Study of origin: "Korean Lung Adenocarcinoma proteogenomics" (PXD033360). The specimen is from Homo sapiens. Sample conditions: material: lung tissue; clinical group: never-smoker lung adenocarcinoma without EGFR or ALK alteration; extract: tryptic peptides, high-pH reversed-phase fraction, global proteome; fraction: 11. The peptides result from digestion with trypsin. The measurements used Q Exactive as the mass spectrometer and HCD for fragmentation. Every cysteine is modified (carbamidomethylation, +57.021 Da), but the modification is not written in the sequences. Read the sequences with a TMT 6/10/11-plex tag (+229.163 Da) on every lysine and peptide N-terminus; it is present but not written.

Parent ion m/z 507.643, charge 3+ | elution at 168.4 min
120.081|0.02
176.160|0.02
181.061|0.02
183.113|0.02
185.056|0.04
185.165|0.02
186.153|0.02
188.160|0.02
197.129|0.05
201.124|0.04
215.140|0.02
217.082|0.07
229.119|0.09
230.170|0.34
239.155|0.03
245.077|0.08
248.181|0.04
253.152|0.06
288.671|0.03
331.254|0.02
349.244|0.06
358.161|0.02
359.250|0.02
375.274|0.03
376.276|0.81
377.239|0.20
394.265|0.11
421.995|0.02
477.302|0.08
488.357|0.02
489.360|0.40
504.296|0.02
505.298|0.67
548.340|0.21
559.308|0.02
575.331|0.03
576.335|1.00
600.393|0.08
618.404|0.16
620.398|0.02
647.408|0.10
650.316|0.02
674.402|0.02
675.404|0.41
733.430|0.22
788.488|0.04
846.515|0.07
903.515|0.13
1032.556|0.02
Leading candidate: FQAVLDELK, very strong
Chemical formula: C65[13C]8H119N13[15N]2O19; Calculated monoisotopic mass: 1519.9016 Da; Bond coverage: 8 of 8; Precursor neutral mass: 1519.907 Da; Residues the ladder does not order: none
Peak assignments:
120.081|0.02 (imm. F)
176.160|0.02 (none)
181.061|0.02 (none)
183.113|0.02 (none)
185.056|0.04 (none)
185.165|0.02 (none)
186.153|0.02 (none)
188.160|0.02 (none)
197.129|0.05 (none)
201.124|0.04 (internal LD-CO)
215.140|0.02 (none)
217.082|0.07 (internal DE-CO)
229.119|0.09 (internal LD)
230.170|0.34 (intact tag)
239.155|0.03 (none)
245.077|0.08 (internal DE)
248.181|0.04 (none)
253.152|0.06 (none)
288.671|0.03 (none)
331.254|0.02 (none)
349.244|0.06 (a(1)+)
358.161|0.02 (internal LDE)
359.250|0.02 (y(1)-NH3+)
375.274|0.03 (none)
376.276|0.81 (y(1)+)
377.239|0.20 (b(1)+)
394.265|0.11 (none)
421.995|0.02 (none)
477.302|0.08 (a(2)+)
488.357|0.02 (none)
489.360|0.40 (y(2)+)
504.296|0.02 (none)
505.298|0.67 (b(2)+)
548.340|0.21 (a(3)+)
559.308|0.02 (b(3)-NH3+)
575.331|0.03 (none)
576.335|1.00 (b(3)+)
600.393|0.08 (y(3)-H2O+)
618.404|0.16 (y(3)+)
620.398|0.02 (none)
647.408|0.10 (a(4)+)
650.316|0.02 (none)
674.402|0.02 (none)
675.404|0.41 (b(4)+)
733.430|0.22 (y(4)+)
788.488|0.04 (b(5)+)
846.515|0.07 (y(5)+)
903.515|0.13 (b(6)+)
1032.556|0.02 (b(7)+)